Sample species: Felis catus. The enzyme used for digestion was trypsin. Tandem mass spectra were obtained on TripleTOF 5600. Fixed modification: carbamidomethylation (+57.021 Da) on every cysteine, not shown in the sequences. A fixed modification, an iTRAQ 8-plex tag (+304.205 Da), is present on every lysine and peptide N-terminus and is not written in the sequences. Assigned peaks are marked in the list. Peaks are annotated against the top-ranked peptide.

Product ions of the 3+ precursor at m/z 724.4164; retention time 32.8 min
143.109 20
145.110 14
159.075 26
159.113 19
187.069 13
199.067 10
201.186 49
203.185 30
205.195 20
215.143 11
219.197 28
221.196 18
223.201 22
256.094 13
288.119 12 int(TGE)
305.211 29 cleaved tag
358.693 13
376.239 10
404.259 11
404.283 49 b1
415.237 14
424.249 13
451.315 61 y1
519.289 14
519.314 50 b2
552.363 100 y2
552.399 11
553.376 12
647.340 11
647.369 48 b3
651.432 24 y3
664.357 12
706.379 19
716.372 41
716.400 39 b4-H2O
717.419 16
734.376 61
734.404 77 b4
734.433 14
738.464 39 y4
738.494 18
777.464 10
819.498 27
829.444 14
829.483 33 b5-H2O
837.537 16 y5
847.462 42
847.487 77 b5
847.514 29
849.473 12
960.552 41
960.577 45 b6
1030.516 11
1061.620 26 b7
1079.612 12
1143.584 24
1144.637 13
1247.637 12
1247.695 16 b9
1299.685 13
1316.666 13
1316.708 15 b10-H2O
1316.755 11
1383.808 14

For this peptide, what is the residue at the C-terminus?
Lysine (K)

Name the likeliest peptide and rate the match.
VDQSILTGESVSVTK
How sure: firm
Alternatives: nothing close